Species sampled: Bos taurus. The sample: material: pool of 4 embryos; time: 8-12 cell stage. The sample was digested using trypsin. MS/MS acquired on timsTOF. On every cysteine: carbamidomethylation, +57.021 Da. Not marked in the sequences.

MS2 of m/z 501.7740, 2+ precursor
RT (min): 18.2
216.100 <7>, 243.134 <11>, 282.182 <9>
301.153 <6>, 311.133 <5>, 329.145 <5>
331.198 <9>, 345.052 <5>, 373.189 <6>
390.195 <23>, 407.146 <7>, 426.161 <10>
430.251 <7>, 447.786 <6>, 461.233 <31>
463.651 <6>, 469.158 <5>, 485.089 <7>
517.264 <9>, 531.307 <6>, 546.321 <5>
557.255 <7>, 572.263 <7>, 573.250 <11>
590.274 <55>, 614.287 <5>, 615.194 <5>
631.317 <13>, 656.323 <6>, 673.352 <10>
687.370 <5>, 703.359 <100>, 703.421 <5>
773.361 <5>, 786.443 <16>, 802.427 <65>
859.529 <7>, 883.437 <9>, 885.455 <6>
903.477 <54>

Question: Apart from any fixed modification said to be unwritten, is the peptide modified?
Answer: Modifications to report: none.

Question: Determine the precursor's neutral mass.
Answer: The m/z less the proton mass (1.00728), all multiplied by 2, is 1001.533 Da.

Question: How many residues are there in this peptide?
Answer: The peptide has 9 residues.

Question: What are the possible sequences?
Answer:
* VTVLEAQDK (near certain)

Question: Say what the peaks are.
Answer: {"703.359": "y6", "802.427": "y7", "590.274": "y5", "903.477": "y8", "461.233": "y4", "390.195": "y3", "243.134": "int LE", "573.250": "y5-17", "282.182": "b3-18", "572.263": "y5-18", "885.455": "y8-18", "311.133": "int EAQ-18", "329.145": "int EAQ"}

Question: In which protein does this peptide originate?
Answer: Rho guanine nucleotide exchange factor 37 (ARHGEF37, F1MJ96), residues 624 to 632.

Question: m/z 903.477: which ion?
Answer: The ion at m/z 903.477 is y8, corresponding to the last 8 residues (TVLEAQDK), charge 1+.

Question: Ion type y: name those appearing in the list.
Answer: y3, y4, y5, y6, y7 and y8.